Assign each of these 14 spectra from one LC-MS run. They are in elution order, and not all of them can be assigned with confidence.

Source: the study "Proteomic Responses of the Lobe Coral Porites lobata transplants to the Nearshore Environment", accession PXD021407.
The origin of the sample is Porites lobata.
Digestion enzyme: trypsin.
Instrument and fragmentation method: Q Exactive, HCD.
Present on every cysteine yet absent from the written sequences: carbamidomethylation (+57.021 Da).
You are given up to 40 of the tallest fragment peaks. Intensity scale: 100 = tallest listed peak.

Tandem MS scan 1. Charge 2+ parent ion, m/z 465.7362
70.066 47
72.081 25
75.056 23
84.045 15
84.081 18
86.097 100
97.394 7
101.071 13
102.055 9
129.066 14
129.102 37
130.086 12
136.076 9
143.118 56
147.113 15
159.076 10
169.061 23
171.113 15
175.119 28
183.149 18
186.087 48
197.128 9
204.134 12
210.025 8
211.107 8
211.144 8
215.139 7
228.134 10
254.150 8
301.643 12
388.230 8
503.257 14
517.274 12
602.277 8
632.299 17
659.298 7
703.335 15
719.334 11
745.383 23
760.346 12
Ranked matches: {"GQLEQAER": "80%"}
Measured neutral mass: 929.458 Da
Interpreted peaks:
70.066 47 ?
72.081 25 ?
75.056 23 ?
84.045 15 immonium E-H2O
84.081 18 ?
86.097 100 immonium L/I
97.394 7 ?
101.071 13 immonium Q
102.055 9 immonium E
129.066 14 ?
129.102 37 ?
130.086 12 ?
136.076 9 ?
143.118 56 ?
147.113 15 ?
159.076 10 ?
169.061 23 b2-NH3
171.113 15 ?
175.119 28 y1
183.149 18 ?
186.087 48 b2
197.128 9 ?
204.134 12 ?
210.025 8 ?
211.107 8 ?
211.144 8 ?
215.139 7 ?
228.134 10 ?
254.150 8 ?
301.643 12 ?
388.230 8 ?
503.257 14 y4
517.274 12 ?
602.277 8 ?
632.299 17 y5
659.298 7 ?
703.335 15 ?
719.334 11 ?
745.383 23 y6
760.346 12 ?

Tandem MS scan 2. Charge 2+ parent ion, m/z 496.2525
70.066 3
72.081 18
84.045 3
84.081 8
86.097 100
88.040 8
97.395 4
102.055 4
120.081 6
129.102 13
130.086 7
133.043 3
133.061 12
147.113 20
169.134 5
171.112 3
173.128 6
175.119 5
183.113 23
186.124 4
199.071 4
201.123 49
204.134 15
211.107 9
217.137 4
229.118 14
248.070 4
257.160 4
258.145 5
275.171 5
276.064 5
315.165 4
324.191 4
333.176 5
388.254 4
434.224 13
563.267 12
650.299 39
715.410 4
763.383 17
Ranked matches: {"EVLSETEGK": "99%"}
Elemental formula: C41H70N10O18
Matched intensity: 75%
Measured neutral mass: 990.490 Da
Order not fixed by the main ion series: E1-V2
Interpreted peaks:
70.066 3 ?
72.081 18 immonium V
84.045 3 immonium E-H2O
84.081 8 immonium K-NH3
86.097 100 immonium L/I
88.040 8 ?
97.395 4 ?
102.055 4 a1
120.081 6 ?
129.102 13 y1-H2O
130.086 7 y1-NH3
133.043 3 ?
133.061 12 ?
147.113 20 y1
169.134 5 ?
171.112 3 ?
173.128 6 ?
175.119 5 ?
183.113 23 ?
186.124 4 y2-H2O
199.071 4 ?
201.123 49 a2
204.134 15 y2
211.107 9 b2-H2O
217.137 4 ?
229.118 14 b2
248.070 4 ?
257.160 4 ?
258.145 5 ?
275.171 5 ?
276.064 5 ?
315.165 4 y3-H2O
324.191 4 b3-H2O
333.176 5 y3
388.254 4 ?
434.224 13 y4
563.267 12 y5
650.299 39 y6
715.410 4 ?
763.383 17 y7

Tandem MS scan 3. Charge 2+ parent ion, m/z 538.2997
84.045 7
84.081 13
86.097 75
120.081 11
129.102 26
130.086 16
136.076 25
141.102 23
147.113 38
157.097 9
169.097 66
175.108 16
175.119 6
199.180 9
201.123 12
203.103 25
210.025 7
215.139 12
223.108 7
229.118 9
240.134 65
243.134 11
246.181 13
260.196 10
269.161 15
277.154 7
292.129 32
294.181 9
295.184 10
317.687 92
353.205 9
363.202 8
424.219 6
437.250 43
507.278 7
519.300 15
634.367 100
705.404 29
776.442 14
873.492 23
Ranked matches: {"TTPAAPPPAPR": "95%"}
Elemental formula: C48H78N14O14
Matched intensity: 58%
Measured neutral mass: 1074.585 Da
Order not fixed by the main ion series: P7-P10
Interpreted peaks:
84.045 7 ?
84.081 13 ?
86.097 75 ?
120.081 11 ?
129.102 26 ?
130.086 16 ?
136.076 25 ?
141.102 23 int PA-CO
147.113 38 ?
157.097 9 ?
169.097 66 int PA
175.108 16 a2
175.119 6 y1
199.180 9 ?
201.123 12 ?
203.103 25 b2
210.025 7 ?
215.139 12 ?
223.108 7 ?
229.118 9 ?
240.134 65 int PAA
243.134 11 ?
246.181 13 ?
260.196 10 ?
269.161 15 y5²⁺
277.154 7 ?
292.129 32 ?
294.181 9 ?
295.184 10 ?
317.687 92 y6²⁺
353.205 9 y7²⁺
363.202 8 int APPP
424.219 6 b5-H2O
437.250 43 y9²⁺
507.278 7 ?
519.300 15 ?
634.367 100 y6
705.404 29 y7
776.442 14 y8
873.492 23 y9

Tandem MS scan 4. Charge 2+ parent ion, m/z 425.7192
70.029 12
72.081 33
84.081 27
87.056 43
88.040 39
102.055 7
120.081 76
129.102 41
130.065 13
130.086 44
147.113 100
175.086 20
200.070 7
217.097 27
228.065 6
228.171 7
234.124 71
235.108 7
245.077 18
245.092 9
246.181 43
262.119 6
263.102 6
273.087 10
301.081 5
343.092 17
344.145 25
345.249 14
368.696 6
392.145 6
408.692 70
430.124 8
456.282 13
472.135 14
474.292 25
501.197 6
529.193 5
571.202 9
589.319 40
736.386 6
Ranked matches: {"NFDEVVK": "98%"}
Elemental formula: C38H59N9O13
Matched intensity: 76%
Measured neutral mass: 849.424 Da
Order not fixed by the main ion series: none
Interpreted peaks:
70.029 12 ?
72.081 33 immonium V
84.081 27 immonium K-NH3
87.056 43 a1
88.040 39 immonium D
102.055 7 immonium E
120.081 76 immonium F
129.102 41 y1-H2O
130.065 13 ?
130.086 44 y1-NH3
147.113 100 y1
175.086 20 ?
200.070 7 ?
217.097 27 ?
228.065 6 ?
228.171 7 y2-H2O
234.124 71 a2
235.108 7 int FD-CO
245.077 18 int DE
245.092 9 b2-NH3
246.181 43 y2
262.119 6 b2
263.102 6 int FD
273.087 10 ?
301.081 5 ?
343.092 17 ?
344.145 25 int DEV
345.249 14 y3
368.696 6 y6²⁺
392.145 6 int FDE
408.692 70 ?
430.124 8 ?
456.282 13 y4-H2O
472.135 14 ?
474.292 25 y4
501.197 6 ?
529.193 5 ?
571.202 9 ?
589.319 40 y5
736.386 6 y6

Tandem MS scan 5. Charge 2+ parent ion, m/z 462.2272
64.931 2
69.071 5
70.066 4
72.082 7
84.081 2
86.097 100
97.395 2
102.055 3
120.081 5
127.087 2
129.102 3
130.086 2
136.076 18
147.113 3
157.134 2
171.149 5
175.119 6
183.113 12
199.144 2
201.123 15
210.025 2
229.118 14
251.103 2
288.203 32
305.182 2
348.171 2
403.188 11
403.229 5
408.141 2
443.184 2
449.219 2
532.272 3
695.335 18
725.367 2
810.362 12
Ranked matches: {"IDYEDIR": "95%"}
Elemental formula: C40H62N10O15
Matched intensity: 74%
Measured neutral mass: 922.440 Da
Order not fixed by the main ion series: none
Interpreted peaks:
64.931 2 ?
69.071 5 ?
70.066 4 ?
72.082 7 ?
84.081 2 ?
86.097 100 immonium L/I
97.395 2 ?
102.055 3 immonium E
120.081 5 ?
127.087 2 ?
129.102 3 ?
130.086 2 ?
136.076 18 immonium Y
147.113 3 ?
157.134 2 ?
171.149 5 ?
175.119 6 y1
183.113 12 ?
199.144 2 ?
201.123 15 a2
210.025 2 ?
229.118 14 b2
251.103 2 ?
288.203 32 y2
305.182 2 ?
348.171 2 y5²⁺
403.188 11 ?
403.229 5 y3
408.141 2 int DYE
443.184 2 ?
449.219 2 ?
532.272 3 y4
695.335 18 y5
725.367 2 ?
810.362 12 y6

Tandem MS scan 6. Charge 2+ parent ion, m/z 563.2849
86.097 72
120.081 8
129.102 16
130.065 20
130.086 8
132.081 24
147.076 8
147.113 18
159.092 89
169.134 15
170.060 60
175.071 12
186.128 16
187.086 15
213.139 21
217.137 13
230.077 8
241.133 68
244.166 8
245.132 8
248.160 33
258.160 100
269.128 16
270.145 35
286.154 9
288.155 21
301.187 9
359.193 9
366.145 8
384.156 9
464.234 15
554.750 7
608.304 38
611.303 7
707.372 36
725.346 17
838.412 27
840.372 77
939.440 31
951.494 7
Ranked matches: {"SSLMVGSYGPK": "99%"}
Elemental formula: C49H80N12O16S
Matched intensity: 31%
Measured neutral mass: 1124.555 Da
Order not fixed by the main ion series: G6-Y8
Interpreted peaks:
86.097 72 immonium L/I
120.081 8 ?
129.102 16 y1-H2O
130.065 20 ?
130.086 8 y1-NH3
132.081 24 ?
147.076 8 a2
147.113 18 y1
159.092 89 ?
169.134 15 ?
170.060 60 ?
175.071 12 b2
186.128 16 ?
187.086 15 ?
213.139 21 ?
217.137 13 ?
230.077 8 ?
241.133 68 ?
244.166 8 y2
245.132 8 ?
248.160 33 ?
258.160 100 ?
269.128 16 ?
270.145 35 b3-H2O
286.154 9 ?
288.155 21 b3
301.187 9 y3
359.193 9 ?
366.145 8 ?
384.156 9 ?
464.234 15 ?
554.750 7 ?
608.304 38 y6
611.303 7 ?
707.372 36 y7
725.346 17 ?
838.412 27 y8
840.372 77 ?
939.440 31 ?
951.494 7 y9
Looks chimeric with: WVDNFSETK, charge 2, m/z 563.26; its peaks: y2 248.160, b2 286.154, y4 464.234, y5 611.303, y6 725.346, y7 840.372, y8 939.440

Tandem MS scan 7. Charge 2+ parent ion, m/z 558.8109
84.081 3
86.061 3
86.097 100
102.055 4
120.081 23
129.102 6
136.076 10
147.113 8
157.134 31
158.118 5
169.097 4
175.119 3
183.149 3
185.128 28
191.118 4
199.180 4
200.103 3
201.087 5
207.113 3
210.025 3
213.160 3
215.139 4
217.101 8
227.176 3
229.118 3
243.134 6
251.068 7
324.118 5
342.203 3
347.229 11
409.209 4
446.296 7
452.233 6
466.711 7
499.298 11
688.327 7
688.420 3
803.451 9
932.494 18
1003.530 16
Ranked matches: {"IAEDEIVSLK": "98%"}
Elemental formula: C49H85N11O18
Matched intensity: 67%
Measured neutral mass: 1115.607 Da
Order not fixed by the main ion series: E5-I6, S8-L9
Interpreted peaks:
84.081 3 immonium K-NH3
86.061 3 ?
86.097 100 immonium L/I
102.055 4 immonium E
120.081 23 ?
129.102 6 y1-H2O
136.076 10 ?
147.113 8 y1
157.134 31 a2
158.118 5 ?
169.097 4 ?
175.119 3 ?
183.149 3 ?
185.128 28 b2
191.118 4 ?
199.180 4 ?
200.103 3 ?
201.087 5 int AE
207.113 3 ?
210.025 3 ?
213.160 3 int IV
215.139 4 int EI-CO
217.101 8 ?
227.176 3 ?
229.118 3 ?
243.134 6 int EI
251.068 7 ?
324.118 5 ?
342.203 3 int EIV
347.229 11 y3
409.209 4 ?
446.296 7 y4
452.233 6 ?
466.711 7 ?
499.298 11 ?
688.327 7 ?
688.420 3 y6
803.451 9 y7
932.494 18 y8
1003.530 16 y9

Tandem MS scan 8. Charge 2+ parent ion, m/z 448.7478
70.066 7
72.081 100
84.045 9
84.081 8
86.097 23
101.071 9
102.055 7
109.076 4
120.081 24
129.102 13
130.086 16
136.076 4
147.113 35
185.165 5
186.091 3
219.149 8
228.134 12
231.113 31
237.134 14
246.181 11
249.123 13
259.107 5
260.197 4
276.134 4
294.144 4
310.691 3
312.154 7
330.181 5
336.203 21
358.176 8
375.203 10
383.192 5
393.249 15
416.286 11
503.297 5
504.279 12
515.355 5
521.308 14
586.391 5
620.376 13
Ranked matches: {"EFVQFVK": "95%"}
Elemental formula: C44H65N9O11
Matched intensity: 67%
Measured neutral mass: 895.481 Da
Order not fixed by the main ion series: E1-F2
Interpreted peaks:
70.066 7 ?
72.081 100 immonium V
84.045 9 immonium E-H2O
84.081 8 immonium K-NH3
86.097 23 ?
101.071 9 immonium Q
102.055 7 a1
109.076 4 ?
120.081 24 immonium F
129.102 13 y1-H2O
130.086 16 y1-NH3
136.076 4 ?
147.113 35 y1
185.165 5 ?
186.091 3 ?
219.149 8 ?
228.134 12 int VQ
231.113 31 ?
237.134 14 ?
246.181 11 y2
249.123 13 a2
259.107 5 b2-H2O
260.197 4 ?
276.134 4 int QF
294.144 4 ?
310.691 3 y5²⁺
312.154 7 ?
330.181 5 ?
336.203 21 ?
358.176 8 b3-H2O
375.203 10 int FVQ
383.192 5 ?
393.249 15 y3
416.286 11 ?
503.297 5 y4-H2O
504.279 12 y4-NH3
515.355 5 ?
521.308 14 y4
586.391 5 ?
620.376 13 y5

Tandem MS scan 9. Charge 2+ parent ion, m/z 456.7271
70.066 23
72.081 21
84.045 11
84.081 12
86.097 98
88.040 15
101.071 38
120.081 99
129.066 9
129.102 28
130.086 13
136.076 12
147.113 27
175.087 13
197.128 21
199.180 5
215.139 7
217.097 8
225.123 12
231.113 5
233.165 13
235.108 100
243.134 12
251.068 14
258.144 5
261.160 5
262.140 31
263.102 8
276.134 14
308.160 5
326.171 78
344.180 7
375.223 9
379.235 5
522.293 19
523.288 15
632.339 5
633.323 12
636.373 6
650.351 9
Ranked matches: {"DFQFIDK": "90%"}
Elemental formula: C43H61N9O13
Matched intensity: 67%
Measured neutral mass: 911.440 Da
Order not fixed by the main ion series: D1-F2
Interpreted peaks:
70.066 23 ?
72.081 21 ?
84.045 11 immonium Q-NH3
84.081 12 immonium K-NH3
86.097 98 immonium L/I
88.040 15 a1
101.071 38 immonium Q
120.081 99 immonium F
129.066 9 ?
129.102 28 y1-H2O
130.086 13 y1-NH3
136.076 12 ?
147.113 27 y1
175.087 13 ?
197.128 21 ?
199.180 5 ?
215.139 7 ?
217.097 8 ?
225.123 12 ?
231.113 5 ?
233.165 13 int FI-CO
235.108 100 a2
243.134 12 ?
251.068 14 ?
258.144 5 ?
261.160 5 int FI
262.140 31 y2
263.102 8 b2
276.134 14 int FQ
308.160 5 ?
326.171 78 ?
344.180 7 ?
375.223 9 y3
379.235 5 ?
522.293 19 y4
523.288 15 ?
632.339 5 y5-H2O
633.323 12 y5-NH3
636.373 6 ?
650.351 9 y5

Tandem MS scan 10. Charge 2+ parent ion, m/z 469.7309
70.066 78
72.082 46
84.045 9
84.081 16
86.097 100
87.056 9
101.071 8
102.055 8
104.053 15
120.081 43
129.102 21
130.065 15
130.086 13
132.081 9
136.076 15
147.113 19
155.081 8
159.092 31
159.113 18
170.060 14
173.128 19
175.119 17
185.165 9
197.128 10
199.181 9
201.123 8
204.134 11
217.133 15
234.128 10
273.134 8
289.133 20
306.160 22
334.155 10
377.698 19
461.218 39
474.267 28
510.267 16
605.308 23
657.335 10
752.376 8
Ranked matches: {"WFMPTTR": "80%"}
Measured neutral mass: 937.447 Da
Interpreted peaks:
70.066 78 immonium P
72.082 46 ?
84.045 9 ?
84.081 16 ?
86.097 100 ?
87.056 9 ?
101.071 8 ?
102.055 8 ?
104.053 15 immonium M
120.081 43 immonium F
129.102 21 ?
130.065 15 ?
130.086 13 ?
132.081 9 ?
136.076 15 ?
147.113 19 ?
155.081 8 ?
159.092 31 immonium W
159.113 18 ?
170.060 14 ?
173.128 19 ?
175.119 17 y1
185.165 9 ?
197.128 10 ?
199.181 9 ?
201.123 8 ?
204.134 11 ?
217.133 15 ?
234.128 10 ?
273.134 8 ?
289.133 20 ?
306.160 22 a2
334.155 10 b2
377.698 19 ?
461.218 39 precursor-NH3²⁺
474.267 28 y4
510.267 16 ?
605.308 23 y5
657.335 10 ?
752.376 8 y6

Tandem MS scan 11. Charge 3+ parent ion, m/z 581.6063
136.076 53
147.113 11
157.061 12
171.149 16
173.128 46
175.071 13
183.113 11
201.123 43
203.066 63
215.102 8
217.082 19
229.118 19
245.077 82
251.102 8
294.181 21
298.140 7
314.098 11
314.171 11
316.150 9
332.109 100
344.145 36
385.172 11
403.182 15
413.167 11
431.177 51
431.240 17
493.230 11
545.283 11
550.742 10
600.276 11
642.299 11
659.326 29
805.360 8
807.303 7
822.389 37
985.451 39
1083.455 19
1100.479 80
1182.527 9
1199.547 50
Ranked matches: {"ISDEVVDYYNNHFK": "99%"}
Elemental formula: C79H111N19O26
Matched intensity: 94%
Measured neutral mass: 1741.797 Da
Order not fixed by the main ion series: I1-S2, E4-V5
Interpreted peaks:
136.076 53 immonium Y
147.113 11 y1
157.061 12 ?
171.149 16 ?
173.128 46 a2
175.071 13 int SD-CO
183.113 11 b2-H2O
201.123 43 b2
203.066 63 int SD
215.102 8 int VD
217.082 19 int DE-CO
229.118 19 int EV
245.077 82 int DE
251.102 8 ?
294.181 21 y2
298.140 7 b3-H2O
314.098 11 int SDE-H2O
314.171 11 int VVD
316.150 9 b3
332.109 100 int SDE
344.145 36 int DEV
385.172 11 ?
403.182 15 y6-NH3²⁺
413.167 11 ?
431.177 51 int SDEV
431.240 17 y3
493.230 11 y7²⁺
545.283 11 y4
550.742 10 y8²⁺
600.276 11 y9²⁺
642.299 11 y5-NH3
659.326 29 y5
805.360 8 y6-NH3
807.303 7 ?
822.389 37 y6
985.451 39 y7
1083.455 19 y8-NH3
1100.479 80 y8
1182.527 9 y9-NH3
1199.547 50 y9

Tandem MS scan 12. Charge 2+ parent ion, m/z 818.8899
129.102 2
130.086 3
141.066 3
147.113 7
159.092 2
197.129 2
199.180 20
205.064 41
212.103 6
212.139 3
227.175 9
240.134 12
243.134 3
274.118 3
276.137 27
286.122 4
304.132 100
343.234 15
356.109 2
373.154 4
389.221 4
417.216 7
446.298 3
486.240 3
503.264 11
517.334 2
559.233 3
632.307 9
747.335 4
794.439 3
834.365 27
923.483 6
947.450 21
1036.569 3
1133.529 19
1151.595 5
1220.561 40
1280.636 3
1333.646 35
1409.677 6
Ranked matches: {"M(+15.99)GVISWISDECPVK": "99%"}
Elemental formula: C71H113N17O23S2
Matched intensity: 83%
Measured neutral mass: 1635.765 Da
Order not fixed by the main ion series: M1-G2, P12-V13
Interpreted peaks:
129.102 2 y1-H2O
130.086 3 y1-NH3
141.066 3 b2-CH4SO
147.113 7 y1
159.092 2 immonium W
197.129 2 int PV
199.180 20 ?
205.064 41 b2
212.103 6 ?
212.139 3 ?
227.175 9 ?
240.134 12 b3-CH4SO
243.134 3 ?
274.118 3 int SW
276.137 27 a3
286.122 4 b3-H2O
304.132 100 b3
343.234 15 y3
356.109 2 ?
373.154 4 ?
389.221 4 a4
417.216 7 b4
446.298 3 ?
486.240 3 b5-H2O
503.264 11 y4
517.334 2 ?
559.233 3 ?
632.307 9 y5
747.335 4 y6
794.439 3 ?
834.365 27 y7
923.483 6 ?
947.450 21 y8
1036.569 3 ?
1133.529 19 y9
1151.595 5 ?
1220.561 40 y10
1280.636 3 ?
1333.646 35 y11
1409.677 6 ?

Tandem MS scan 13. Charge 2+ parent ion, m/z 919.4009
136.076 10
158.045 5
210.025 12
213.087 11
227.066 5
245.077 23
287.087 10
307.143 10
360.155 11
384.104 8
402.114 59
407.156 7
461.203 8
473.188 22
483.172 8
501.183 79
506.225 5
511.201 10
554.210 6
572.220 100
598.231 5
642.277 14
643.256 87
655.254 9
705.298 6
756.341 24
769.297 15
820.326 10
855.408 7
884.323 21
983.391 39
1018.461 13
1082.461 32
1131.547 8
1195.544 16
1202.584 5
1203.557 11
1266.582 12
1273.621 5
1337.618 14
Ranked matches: unknown
Measured neutral mass: 1836.787 Da

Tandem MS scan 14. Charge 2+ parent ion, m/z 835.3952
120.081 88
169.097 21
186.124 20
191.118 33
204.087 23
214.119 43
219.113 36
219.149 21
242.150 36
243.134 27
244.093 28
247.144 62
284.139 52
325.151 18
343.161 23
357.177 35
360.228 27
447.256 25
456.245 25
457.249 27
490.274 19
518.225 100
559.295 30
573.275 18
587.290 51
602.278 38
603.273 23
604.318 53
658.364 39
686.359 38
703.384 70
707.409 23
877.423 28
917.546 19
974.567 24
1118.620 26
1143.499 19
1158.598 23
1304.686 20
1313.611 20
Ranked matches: unknown
Measured neutral mass: 1668.776 Da
Some peaks fit a peptide that may have been co-isolated: AFFGEGSGPIFLSNVK, charge 2, m/z 835.43; its peaks: b2 219.113, y4 447.256, y6 707.409, y8 917.546, y9 974.567, y11 1118.620, y13 1304.686